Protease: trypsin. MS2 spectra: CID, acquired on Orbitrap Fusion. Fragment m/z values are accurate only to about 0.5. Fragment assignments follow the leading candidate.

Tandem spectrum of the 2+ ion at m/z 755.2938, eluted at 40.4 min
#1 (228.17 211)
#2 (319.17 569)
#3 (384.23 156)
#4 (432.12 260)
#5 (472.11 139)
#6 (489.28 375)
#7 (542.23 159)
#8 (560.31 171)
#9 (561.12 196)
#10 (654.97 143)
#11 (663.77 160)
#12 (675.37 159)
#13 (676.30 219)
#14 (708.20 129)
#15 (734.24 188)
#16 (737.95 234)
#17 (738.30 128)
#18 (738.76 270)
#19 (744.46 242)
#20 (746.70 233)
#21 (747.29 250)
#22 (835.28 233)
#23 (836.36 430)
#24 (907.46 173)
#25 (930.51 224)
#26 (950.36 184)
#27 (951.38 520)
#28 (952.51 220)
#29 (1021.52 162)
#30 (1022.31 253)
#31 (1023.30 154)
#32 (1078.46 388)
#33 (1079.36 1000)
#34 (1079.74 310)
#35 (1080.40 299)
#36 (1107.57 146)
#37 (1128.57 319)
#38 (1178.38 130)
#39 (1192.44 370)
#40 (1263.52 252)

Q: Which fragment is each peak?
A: y8 at 950.36, y9 at 1021.52, y10 at 1078.46, b3 at 319.17, b4 at 432.12, b6 at 560.31, b6-H2O at 542.23, y4 or b5 at 489.28, y6 or b7 at 675.37, y7 or b8 at 835.28

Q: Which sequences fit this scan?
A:
1. SC[Carbamidomethyl]ALGADC[Carbamidomethyl]ADC[Carbamidomethyl]GPR (confidence 99%)

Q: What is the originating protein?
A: Uncharacterized protein (AB1Y20_006591, A0AB34J0R8), residues 97 to 110.